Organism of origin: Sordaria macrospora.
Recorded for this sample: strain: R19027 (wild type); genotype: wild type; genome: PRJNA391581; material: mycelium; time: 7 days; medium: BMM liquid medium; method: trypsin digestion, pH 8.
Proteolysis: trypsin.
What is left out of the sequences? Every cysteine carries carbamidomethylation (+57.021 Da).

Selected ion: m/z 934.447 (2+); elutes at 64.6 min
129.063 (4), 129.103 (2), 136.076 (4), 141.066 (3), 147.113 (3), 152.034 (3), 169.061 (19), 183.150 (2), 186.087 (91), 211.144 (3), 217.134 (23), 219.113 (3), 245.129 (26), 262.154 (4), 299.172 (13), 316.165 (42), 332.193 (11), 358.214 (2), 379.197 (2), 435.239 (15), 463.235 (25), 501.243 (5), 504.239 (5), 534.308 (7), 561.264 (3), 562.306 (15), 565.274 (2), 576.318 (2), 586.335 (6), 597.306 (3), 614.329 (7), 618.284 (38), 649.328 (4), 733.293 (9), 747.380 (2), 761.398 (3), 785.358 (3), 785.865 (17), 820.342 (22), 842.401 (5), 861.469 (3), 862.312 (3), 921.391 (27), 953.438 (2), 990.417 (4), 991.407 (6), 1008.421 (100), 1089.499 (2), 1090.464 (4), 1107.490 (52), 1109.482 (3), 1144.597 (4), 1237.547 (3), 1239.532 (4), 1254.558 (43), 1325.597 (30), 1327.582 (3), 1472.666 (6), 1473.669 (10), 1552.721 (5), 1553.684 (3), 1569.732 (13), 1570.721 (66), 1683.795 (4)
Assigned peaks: 147.113 = y1 +K, 332.193 = y3 +NA, 504.239 = y5 +GD, 561.264 = y6 +G, 618.284 = y7 +G, 820.342 = y9 +SD, 921.391 = y10 +T, 1008.421 = y11 +S, 1107.490 = y12 +V, 1254.558 = y13 +F, 1325.597 = y14 +A, 1472.666 = y15 +F, 785.358 = y16²⁺ +P, 186.087 = b2 +GQ, 299.172 = b3 +L, 614.329 = b6 +PFA, 761.398 = b7 +F, 129.103 = y1-H2O, 990.417 = y11-H2O, 1090.464 = y12-NH3, 169.061 = b2-NH3, 379.197 = b4-NH3, 597.306 = b6-NH3, 586.335 = a6, 183.150 = int. LP-CO, 211.144 = int. LP, 217.134 = int. PF-CO, 219.113 = int. FA, 245.129 = int. PF, 316.165 = int. PFA, 358.214 = int. LPF, 463.235 = int. PFAF, 562.306 = int. PFAFV, 1473.669 = y15 isotope
Peptide: GQLPFAFVSTSDGGGDNAK (confidence 99%)
Molecular formula: C81H122N22O29; Share of listed intensity explained: 76%; Cleavages seen: 14 of 18